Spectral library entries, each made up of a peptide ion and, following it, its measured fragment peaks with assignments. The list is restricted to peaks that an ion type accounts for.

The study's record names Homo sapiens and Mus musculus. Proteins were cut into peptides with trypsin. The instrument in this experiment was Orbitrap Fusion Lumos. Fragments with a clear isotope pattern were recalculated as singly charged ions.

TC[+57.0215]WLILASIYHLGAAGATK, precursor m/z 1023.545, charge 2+
159.092; 40 "imm. W",
227.176; 5 "internal-LI",
234.091; 12 "a2+",
248.161; 7 "y2+",
262.086; 100 "b2+",
272.176; 14 "internal-WL-CO",
300.171; 18 "internal-WL",
301.131; 8 "internal-YH",
347.118; 13 "internal-C[+57.0215]W",
376.220; 12 "y4+",
413.256; 7 "internal-WLI",
414.213; 8 "internal-IYH",
430.154; 6 "b3-H2O+",
447.256; 10 "y5+",
448.167; 85 "b3+",
460.203; 18 "internal-C[+57.0215]WL",
501.250; 11 "internal-SIYH",
533.256; 12 "a4+",
543.240; 10 "b4-H2O+",
561.250; 42 "b4+",
575.316; 38 "y7+",
646.337; 7 "a5+",
674.335; 13 "b5+",
688.399; 34 "y8+",
825.459; 38 "y9+",
941.493; 7 "b18-H2O++",
988.520; 29 "y10+",
1101.613; 8 "y11+",
1188.639; 42 "y12+",
1259.671; 60 "y13+",
1354.741; 8 "y14-H2O+",
1372.757; 75 "y14+",
1485.839; 27 "y15+",
1598.925; 15 "y16+"
Posterior probability: 0.99